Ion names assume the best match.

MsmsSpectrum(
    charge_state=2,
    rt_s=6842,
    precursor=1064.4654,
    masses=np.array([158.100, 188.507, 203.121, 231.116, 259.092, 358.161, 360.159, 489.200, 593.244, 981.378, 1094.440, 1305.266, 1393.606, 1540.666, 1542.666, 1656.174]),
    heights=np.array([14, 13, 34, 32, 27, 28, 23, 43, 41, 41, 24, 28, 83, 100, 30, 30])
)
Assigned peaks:
593.24 → y5
981.38 → y8 +DC[Carbamidomethyl]L
1393.61 → y12
1540.67 → y13 +F
231.12 → b2 +MV
360.16 → b3 +E
489.20 → b4 +E
203.12 → a2
259.09 → internal EE
358.16 → internal VEE
Interpretation: MVEEVFNNAIDC[Carbamidomethyl]LSDEDK
Confidence: strong, 90%
PTMs: carbamidomethylation on C12
Mass error: +1.2 ppm
Matched intensity: 76%
Cleavages seen: 7 of 17
Residues whose order the peaks leave open: M1-V2, N7-I10, D11-L13, S14-K18

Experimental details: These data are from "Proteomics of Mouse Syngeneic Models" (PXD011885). The sample was obtained from Mus musculus. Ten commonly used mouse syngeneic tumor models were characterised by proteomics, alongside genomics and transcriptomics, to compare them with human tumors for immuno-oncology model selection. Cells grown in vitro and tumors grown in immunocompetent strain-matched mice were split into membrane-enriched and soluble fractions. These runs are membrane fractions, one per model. The sample: strain: MC38; tumor type: colorectal cancer; extract: membrane-enriched fraction. Digestion was done with trypsin. Setup: Q Exactive, HCD.